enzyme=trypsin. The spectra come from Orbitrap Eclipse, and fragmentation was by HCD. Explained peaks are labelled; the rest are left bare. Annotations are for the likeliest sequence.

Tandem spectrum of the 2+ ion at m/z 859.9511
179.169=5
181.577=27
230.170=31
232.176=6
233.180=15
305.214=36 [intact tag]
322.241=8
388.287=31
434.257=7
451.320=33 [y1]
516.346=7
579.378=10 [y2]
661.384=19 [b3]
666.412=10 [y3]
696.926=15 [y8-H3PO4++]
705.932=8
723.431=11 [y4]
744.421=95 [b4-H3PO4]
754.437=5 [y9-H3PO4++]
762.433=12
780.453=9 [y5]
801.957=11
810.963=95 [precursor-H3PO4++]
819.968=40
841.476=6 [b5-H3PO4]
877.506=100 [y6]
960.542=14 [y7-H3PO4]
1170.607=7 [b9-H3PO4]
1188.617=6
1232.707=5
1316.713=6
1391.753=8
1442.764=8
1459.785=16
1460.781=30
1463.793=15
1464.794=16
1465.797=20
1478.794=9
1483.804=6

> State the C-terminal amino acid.
K, lysine.

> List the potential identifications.
(+42.01)-ADK(+304.21)T(+79.97)PGGSQK(+304.21)
Match probability: 99%